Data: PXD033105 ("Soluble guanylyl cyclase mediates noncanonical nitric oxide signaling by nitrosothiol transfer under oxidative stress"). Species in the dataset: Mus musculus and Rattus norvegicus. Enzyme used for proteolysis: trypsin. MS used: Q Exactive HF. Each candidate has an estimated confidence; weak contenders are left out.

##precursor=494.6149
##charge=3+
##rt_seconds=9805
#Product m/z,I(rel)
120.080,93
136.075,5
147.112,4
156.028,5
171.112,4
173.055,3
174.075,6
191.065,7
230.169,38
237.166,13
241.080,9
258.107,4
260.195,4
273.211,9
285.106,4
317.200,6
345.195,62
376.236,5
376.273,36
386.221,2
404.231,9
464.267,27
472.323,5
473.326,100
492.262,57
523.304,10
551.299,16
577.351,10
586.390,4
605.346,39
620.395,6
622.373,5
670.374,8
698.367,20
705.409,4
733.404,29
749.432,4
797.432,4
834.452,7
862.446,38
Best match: (+229.16)-DFIQEFPK(+229.16)
Assignment confidence: 99%
Precursor error: -6.9 ppm | Measured neutral mass: 1480.823 Da
Assigned peaks: 473.326 y2; 120.080 imm. F; 345.195 b1; 492.262 b2; 605.346 b3; 862.446 b5; 230.169 whole tag; 376.273 y1; 733.404 b4; 464.267 a2; 237.166 y2(2+); 577.351 a3; 834.452 a5; 620.395 y3; 317.200 a1; 705.409 a4; 258.107 int QE; 749.432 y4